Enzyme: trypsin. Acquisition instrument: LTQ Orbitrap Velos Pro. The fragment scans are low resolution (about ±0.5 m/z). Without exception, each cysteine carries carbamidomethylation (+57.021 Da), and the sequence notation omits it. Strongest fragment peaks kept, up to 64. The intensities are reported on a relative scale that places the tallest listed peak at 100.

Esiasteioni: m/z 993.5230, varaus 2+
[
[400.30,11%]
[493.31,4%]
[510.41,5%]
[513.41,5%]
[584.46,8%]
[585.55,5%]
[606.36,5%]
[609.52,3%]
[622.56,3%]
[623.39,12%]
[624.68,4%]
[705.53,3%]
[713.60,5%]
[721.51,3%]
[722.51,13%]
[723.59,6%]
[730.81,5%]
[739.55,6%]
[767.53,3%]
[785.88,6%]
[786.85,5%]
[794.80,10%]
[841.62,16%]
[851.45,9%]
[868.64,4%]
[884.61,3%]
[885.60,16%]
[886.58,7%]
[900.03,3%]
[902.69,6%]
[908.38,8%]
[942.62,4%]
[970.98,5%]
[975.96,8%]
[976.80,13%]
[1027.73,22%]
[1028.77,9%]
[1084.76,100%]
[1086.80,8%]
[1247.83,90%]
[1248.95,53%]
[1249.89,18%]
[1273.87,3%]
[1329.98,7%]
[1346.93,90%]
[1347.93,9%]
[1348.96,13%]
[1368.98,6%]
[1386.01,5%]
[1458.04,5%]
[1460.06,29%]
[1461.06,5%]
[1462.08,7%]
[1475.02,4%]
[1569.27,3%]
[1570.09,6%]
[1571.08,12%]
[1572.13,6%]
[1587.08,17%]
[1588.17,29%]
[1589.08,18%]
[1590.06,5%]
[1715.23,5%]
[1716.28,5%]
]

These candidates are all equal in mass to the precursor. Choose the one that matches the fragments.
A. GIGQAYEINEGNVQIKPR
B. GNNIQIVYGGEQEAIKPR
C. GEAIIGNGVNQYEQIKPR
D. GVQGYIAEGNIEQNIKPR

Answer: B
Tally of matched b and y ions: 5 for A, 22 for B, 6 for C and 8 for D.

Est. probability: 0.99
Peak identities:
400.30,y3
513.41,y4
584.46,y5
713.60,y6
841.62,y7
1027.73,y9
1084.76,y10
1247.83,y11
624.68,y11++
1346.93,y12
1460.06,y13
730.81,y13++
1588.17,y14
794.80,y14++
851.45,y15++
908.38,y16++
739.55,b7
902.69,b8
1273.87,b12
1587.08,b15
1715.23,b16
1329.98,y12-NH3
1571.08,y14-NH3
510.41,b5-NH3
622.56,b6-H2O
623.39,b6-NH3
721.51,b7-H2O
722.51,b7-NH3
884.61,b8-H2O
885.60,b8-NH3
942.62,b9-NH3
723.59,b7-NH3 isotope
886.58,b8-NH3 isotope
1028.77,y9 isotope
1248.95,y11 isotope
1347.93,y12 isotope
1461.06,y13 isotope
1572.13,y14-NH3 isotope
1589.08,y14 isotope
1716.28,b16 isotope